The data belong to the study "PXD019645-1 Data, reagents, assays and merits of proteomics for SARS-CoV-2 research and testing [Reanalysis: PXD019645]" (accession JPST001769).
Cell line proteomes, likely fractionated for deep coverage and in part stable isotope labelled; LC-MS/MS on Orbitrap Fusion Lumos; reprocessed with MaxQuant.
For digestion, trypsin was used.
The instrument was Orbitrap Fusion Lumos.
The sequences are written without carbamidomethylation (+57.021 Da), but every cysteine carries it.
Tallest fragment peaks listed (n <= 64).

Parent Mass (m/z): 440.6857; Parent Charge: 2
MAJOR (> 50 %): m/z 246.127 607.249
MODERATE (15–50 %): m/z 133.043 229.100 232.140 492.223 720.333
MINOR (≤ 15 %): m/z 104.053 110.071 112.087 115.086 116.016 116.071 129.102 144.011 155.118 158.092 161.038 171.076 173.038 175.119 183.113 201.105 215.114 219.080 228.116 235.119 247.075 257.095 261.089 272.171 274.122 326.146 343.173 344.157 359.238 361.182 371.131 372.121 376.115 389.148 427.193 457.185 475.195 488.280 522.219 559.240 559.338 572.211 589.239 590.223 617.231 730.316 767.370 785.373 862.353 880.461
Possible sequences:
1) CLDMEGR (secure, 99%)
Monoisotopic mass: 879.3579 Da
Precursor error: -1.2 ppm
Share of listed intensity explained: 77%
Bond coverage: 6 of 6
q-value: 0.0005
Precursor neutral mass: 879.357 Da
Residues the ladder does not order: none
Labelled peaks: immonium M at 104.053, immonium R-NH3 at 112.087, a1 at 133.043, y1-NH3 at 158.092, y1 at 175.119, y2-NH3 at 215.114, internal DM-CO at 219.080, y2 at 232.140, a2 at 246.127, internal DM at 247.075, internal ME at 261.089, b2 at 274.122, y3-H2O at 343.173, y3-NH3 at 344.157, y3 at 361.182, internal DME at 376.115, b3 at 389.148, y4-NH3 at 475.195, y4 at 492.223, y5-H2O at 589.239, y5-NH3 at 590.223, y5 at 607.249, y6 at 720.333